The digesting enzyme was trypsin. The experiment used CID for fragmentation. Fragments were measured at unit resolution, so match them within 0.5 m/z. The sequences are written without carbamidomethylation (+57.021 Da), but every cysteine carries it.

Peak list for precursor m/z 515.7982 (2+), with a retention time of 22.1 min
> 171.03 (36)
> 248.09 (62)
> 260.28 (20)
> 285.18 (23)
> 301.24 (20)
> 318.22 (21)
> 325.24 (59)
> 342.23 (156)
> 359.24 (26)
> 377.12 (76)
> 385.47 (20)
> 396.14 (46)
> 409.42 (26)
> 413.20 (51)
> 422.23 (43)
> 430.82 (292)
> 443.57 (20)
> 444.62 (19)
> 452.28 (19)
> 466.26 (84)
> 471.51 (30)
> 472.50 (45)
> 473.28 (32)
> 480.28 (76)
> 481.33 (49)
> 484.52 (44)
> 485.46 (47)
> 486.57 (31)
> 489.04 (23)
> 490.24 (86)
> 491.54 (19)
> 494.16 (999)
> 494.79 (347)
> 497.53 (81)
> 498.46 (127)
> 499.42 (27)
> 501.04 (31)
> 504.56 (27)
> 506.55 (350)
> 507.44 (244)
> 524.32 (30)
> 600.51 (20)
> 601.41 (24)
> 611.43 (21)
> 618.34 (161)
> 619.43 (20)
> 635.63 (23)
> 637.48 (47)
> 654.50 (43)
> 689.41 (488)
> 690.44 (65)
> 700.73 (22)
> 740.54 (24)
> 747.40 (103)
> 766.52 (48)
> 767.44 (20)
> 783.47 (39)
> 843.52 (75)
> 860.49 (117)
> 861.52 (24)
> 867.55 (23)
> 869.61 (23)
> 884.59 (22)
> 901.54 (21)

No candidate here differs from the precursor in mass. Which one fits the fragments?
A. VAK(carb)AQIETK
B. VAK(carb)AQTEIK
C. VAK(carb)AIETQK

Option A, VAK(carb)AQIETK. Matched b and y ion counts: 14 for A, 11 for B and 9 for C.

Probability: 90%
Fragment annotation:
mz,ion
171.03,b2
248.09,y2
325.24,b3-NH3
342.23,b3
359.24,y3-H2O
377.12,y3
396.14,b4-NH3
413.20,b4
430.82,y7²⁺
466.26,y8²⁺
490.24,y4
506.55,p-H2O²⁺
524.32,b5-NH3
618.34,y5
619.43,y5 M+1
654.50,b6
689.41,y6
690.44,y6 M+1
783.47,b7
843.52,y7-NH3
860.49,y7
861.52,y7 M+1
884.59,b8